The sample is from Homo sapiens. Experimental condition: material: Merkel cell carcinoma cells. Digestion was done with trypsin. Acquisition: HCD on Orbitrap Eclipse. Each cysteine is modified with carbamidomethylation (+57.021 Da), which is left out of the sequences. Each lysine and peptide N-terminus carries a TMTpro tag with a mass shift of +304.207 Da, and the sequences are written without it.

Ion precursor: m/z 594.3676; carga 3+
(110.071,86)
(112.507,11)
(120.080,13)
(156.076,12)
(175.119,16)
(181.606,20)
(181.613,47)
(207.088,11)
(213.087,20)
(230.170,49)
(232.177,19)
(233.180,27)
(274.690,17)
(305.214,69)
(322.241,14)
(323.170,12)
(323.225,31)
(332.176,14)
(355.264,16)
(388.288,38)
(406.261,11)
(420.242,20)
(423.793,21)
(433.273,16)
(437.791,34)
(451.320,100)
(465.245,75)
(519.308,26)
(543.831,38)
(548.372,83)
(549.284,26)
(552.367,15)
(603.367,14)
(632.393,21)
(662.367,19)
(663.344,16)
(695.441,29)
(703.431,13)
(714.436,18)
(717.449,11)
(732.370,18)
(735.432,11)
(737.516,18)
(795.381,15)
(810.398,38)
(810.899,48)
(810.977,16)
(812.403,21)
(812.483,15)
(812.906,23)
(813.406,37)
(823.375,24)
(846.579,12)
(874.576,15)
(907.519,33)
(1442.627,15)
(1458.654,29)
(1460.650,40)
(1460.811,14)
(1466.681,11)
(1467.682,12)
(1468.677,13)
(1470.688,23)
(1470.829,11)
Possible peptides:
#1 KHPDFPK (fairly confident)
Modified residues: only the fixed ones; Molecular formula: C65[13C]21H136N14[15N]6O19; Theoretical neutral mass: 1780.0817 Da; Intensity explained: 33%; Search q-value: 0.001; From protein: Nucleolar transcription factor 1 (UBTF, P17480); Position in protein: 107-113; Organism: Homo sapiens; Neutral mass: 1780.081 Da
Interpreted peaks:
110.07,Imm-H
120.08,Imm-F
274.69,y2^2
305.21,tag ion
437.79,b2^2
451.32,y1
543.83,b4^2
548.37,y2
695.44,y3
737.52,b1
846.58,a2
874.58,b2
907.52,y5